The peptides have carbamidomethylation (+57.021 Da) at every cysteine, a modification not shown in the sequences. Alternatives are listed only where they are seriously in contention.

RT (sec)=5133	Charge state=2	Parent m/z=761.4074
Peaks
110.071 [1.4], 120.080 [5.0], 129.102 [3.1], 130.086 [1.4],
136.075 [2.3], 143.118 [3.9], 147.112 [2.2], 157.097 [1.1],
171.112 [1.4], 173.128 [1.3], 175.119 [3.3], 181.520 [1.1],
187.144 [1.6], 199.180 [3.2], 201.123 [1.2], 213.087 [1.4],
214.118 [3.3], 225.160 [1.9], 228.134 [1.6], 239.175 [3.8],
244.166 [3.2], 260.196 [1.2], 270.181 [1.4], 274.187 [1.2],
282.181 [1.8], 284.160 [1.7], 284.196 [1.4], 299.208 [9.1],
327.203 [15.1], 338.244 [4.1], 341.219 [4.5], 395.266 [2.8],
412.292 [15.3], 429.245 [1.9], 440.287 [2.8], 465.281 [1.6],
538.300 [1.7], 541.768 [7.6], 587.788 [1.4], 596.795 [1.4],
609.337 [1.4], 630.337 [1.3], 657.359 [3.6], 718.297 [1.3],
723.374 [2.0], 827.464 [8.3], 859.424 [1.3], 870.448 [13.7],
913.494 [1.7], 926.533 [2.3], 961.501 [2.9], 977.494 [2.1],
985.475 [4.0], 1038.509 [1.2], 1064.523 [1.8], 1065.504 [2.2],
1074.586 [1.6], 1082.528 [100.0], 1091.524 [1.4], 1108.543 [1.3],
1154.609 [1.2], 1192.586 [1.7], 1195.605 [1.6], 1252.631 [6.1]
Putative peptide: LGVGIPDFNATYVR, high, 99%
Chemical formula: C70H108N18O20
Theoretical neutral mass: 1520.7987 Da
Cleavages seen: 11 of 13
From protein: HR-like lesion-inducer (KIW84_063726, A0A9D5A837)
Position in protein: 53-66
Organism: Pisum sativum
Stretches of unproven order: L1-G2, T11-Y12
Annotated peaks: {"1082.528": "y9", "412.292": "a5", "327.203": "b4", "870.448": "y7", "299.208": "a4", "541.768": "y9²⁺", "1252.631": "y11", "120.080": "imm(F)", "985.475": "y8", "143.118": "a2", "214.118": "int. GVG", "175.119": "y1", "129.102": "int. GV-CO", "440.287": "b5", "136.075": "imm(Y)", "1065.504": "y9-NH3", "723.374": "y6", "1064.523": "y9-H2O", "538.300": "y4", "1195.605": "y10", "270.181": "b3", "609.337": "y5", "213.087": "int. PD", "171.112": "b2", "274.187": "y2", "157.097": "int. GV"}

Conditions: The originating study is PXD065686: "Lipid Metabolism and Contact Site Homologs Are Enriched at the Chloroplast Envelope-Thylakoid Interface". The sample was obtained from Lathyrus oleraceus. Sample details: material: chloroplast membrane fraction; extract: sucrose gradient membrane fraction, in-gel tryptic digest. Digestion was done with trypsin. Instrument of acquisition: Orbitrap Eclipse.